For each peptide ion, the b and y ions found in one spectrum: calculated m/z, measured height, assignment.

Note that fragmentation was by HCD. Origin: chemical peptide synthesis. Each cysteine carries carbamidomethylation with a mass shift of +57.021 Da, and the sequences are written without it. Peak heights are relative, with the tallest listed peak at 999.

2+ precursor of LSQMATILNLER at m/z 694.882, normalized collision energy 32
175.119	301	y1
201.123	116	b2
304.162	91	y2
329.182	253	b3
417.246	98	y3
460.222	77	b4
531.289	354	y4
594.824	9	y10^2+
632.307	32	b6
644.373	729	y5
745.391	15	b7
757.457	432	y6
858.504	934	y7
929.541	999	y8
1060.582	678	y9
1188.641	75	y10
1275.673	74	y11

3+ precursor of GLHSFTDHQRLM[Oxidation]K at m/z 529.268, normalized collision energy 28
147.113	98	y1
171.113	72	b2
294.148	45	y2
308.172	431	b3
395.204	126	b4
414.729	812	y6^2+
448.206	144	b8^2+
472.243	67	y7^2+
522.766	76	y8^2+
563.333	49	y4
590.286	86	b10^2+
596.301	166	y9^2+
639.817	999	y10^2+
691.392	133	y5
708.346	586	y11^2+
720.346	110	b12^2+
758.347	259	b7

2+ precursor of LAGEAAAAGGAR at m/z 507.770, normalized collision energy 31
175.119	86	y1
185.128	448	b2
242.150	191	b3
303.178	33	y3
360.199	236	y4
371.193	137	b4
415.709	24	y10^2+
431.236	359	y5
442.230	83	b5
451.228	38	y11^2+
502.273	557	y6
513.267	52	b6
573.310	698	y7
584.304	33	b7
644.347	780	y8
655.341	27	b8
773.390	127	y9
830.411	999	y10
901.449	303	y11

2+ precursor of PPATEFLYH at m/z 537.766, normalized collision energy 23
156.077	999	y1
195.113	39	b2
266.150	56	b3
319.140	230	y2
367.198	42	b4
432.224	39	y3
440.714	9	y7^2+
489.240	881	y8^2+
496.240	83	b5
579.293	66	y4
643.309	81	b6
708.335	36	y5
756.393	251	b7
809.383	77	y6
880.420	119	y7
919.456	698	b8
977.473	320	y8

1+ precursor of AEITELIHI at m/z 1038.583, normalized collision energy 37
201.087	469	b2
269.161	999	y2
314.171	331	b3
382.245	104	y3
415.219	260	b4
544.261	237	b5
657.345	115	b6

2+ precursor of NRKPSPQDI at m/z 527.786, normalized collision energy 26
247.129	69	y2
271.151	43	b2
399.246	136	b3
404.725	317	b7^2+
462.238	999	b8^2+
472.240	217	y4
496.299	33	b4
583.331	118	b5
656.325	86	y6
784.420	46	y7
808.442	45	b7

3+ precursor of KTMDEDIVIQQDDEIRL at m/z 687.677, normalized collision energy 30
132.102	96	y1
288.203	285	y2
401.287	181	y3
466.723	65	b8^2+
508.754	71	y8^2+
530.330	158	y4
565.296	74	y9^2+
587.295	45	b10^2+
605.260	59	b5
645.357	265	y5
651.324	62	b11^2+
720.287	323	b6
760.384	674	y6
833.371	837	b7
888.442	823	y7
916.441	82	y15^2+
932.439	999	b8
1016.501	522	y8
1045.523	375	b9
1129.585	231	y9
1173.582	54	b10

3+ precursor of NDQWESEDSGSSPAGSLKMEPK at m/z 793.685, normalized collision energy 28
147.113	199	y1
230.077	216	b2
244.166	483	y2
358.136	578	b3
529.289	364	y10^2+
544.215	233	b4
572.805	219	y11^2+
644.832	132	y13^2+
688.348	243	y14^2+
745.861	303	y15^2+
810.383	255	y16^2+
853.899	999	y17^2+
889.481	135	y8
918.420	731	y18^2+
1011.460	764	y19^2+
1057.571	564	y10
1075.489	189	y20^2+

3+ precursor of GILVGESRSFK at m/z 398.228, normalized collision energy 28
147.113	94	y1
171.113	196	b2
284.197	86	b3
312.677	59	y5^2+
377.198	23	y6^2+
405.709	644	y7^2+
455.243	764	y8^2+
511.785	591	y9^2+
624.346	148	y5
753.389	55	y6
810.410	999	y7
909.479	100	y8

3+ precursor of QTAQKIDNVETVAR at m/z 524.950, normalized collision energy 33
173.116	4	y3^2+
175.119	218	y1
223.640	16	y4^2+
230.114	53	b2
246.156	163	y2
288.161	3	y5^2+
301.151	79	b3
337.695	10	y6^2+
345.224	182	y3
429.209	10	b4
446.272	772	y4
450.233	4	b8^2+
557.304	206	b5
572.820	115	y10^2+
575.315	999	y5
636.849	11	y11^2+
664.346	15	b12^2+
672.367	64	y12^2+
674.383	161	y6
722.891	38	y13^2+
788.426	107	y7
899.458	12	b8
903.453	170	y8
998.527	4	b9
1016.537	81	y9
1144.632	31	y10
1272.691	4	y11

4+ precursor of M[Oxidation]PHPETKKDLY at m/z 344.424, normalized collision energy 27
182.081	999	y1
191.581	39	b3^2+
295.165	100	y2
331.847	779	y8^3+
377.533	368	y9^3+
382.154	140	b3
384.219	351	y6^2+
409.884	368	y10^3+
448.740	48	y7^2+
497.266	794	y8^2+
538.287	162	y4
565.796	167	y9^2+
666.382	67	y5
767.430	83	y6
896.472	53	y7

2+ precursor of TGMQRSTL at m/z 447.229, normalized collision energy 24
132.102	270	y1
159.076	445	b2
233.150	149	y2
290.117	119	b3
320.182	22	y3
331.158	41	b6^2+
368.195	635	y6^2+
381.682	315	b7^2+
396.705	209	y7^2+
418.175	57	b4
476.283	327	y4
574.277	122	b5
604.341	999	y5
661.309	221	b6
735.382	744	y6
762.356	375	b7
792.403	706	y7

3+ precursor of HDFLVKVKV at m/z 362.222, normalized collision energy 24
118.086	169	y1
237.176	85	y4^2+
246.181	313	y2
253.093	282	b2
286.710	106	y5^2+
345.250	247	y3
400.162	715	b3
416.786	54	y7^2+
420.242	101	b7^2+
473.345	657	y4
474.300	49	y8^2+
484.290	250	b8^2+
513.246	999	b4
572.413	226	y5
612.314	280	b5
685.497	39	y6
740.409	75	b6
839.477	70	b7